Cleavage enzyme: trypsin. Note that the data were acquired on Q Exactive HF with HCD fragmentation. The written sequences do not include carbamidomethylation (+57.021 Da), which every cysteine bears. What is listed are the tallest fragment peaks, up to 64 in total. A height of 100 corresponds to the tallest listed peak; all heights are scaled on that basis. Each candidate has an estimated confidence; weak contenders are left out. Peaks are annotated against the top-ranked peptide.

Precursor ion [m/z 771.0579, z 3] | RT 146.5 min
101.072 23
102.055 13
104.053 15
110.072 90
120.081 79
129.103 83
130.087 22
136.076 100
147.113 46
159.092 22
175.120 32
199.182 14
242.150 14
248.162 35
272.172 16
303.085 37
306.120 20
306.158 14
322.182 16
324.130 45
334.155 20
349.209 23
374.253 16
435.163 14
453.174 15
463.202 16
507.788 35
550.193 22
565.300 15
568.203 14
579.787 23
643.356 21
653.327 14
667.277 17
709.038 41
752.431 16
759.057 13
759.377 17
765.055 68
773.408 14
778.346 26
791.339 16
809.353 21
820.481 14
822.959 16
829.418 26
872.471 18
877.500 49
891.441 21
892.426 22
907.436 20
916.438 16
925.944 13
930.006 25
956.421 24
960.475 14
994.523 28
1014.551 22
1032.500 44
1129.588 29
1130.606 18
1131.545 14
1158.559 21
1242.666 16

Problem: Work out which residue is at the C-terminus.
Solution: Lysine (K)

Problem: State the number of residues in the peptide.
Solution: Peptide length = 22 residues.

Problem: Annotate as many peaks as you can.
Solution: y1 147.113, y2 248.162, y3 349.209, y8 820.481, y9 877.500, y10 1014.551, y10^2 507.788, y11 1129.588, y11^2 565.300, y12 1242.666, y16^2 822.959, y17^2 872.471, y18^2 930.006, y19^2 994.523, y20^3 709.038, b3 324.130, b4 453.174, b5 568.203, b6 667.277, b8 809.353, b9 956.421, b20^2 1032.500, y1-H2O 129.103, y1-NH3 130.087, b3-H2O 306.120, b4-H2O 435.163, b5-H2O 550.193, b8-H2O 791.339, b18-H2O^2 916.438, a1 102.055, precursor-H2O^3 765.055, VAA internal 242.150, H immonium 110.072, F immonium 120.081

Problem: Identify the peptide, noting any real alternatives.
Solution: EGHEDVAAFLLDHGASLSITTK - 99%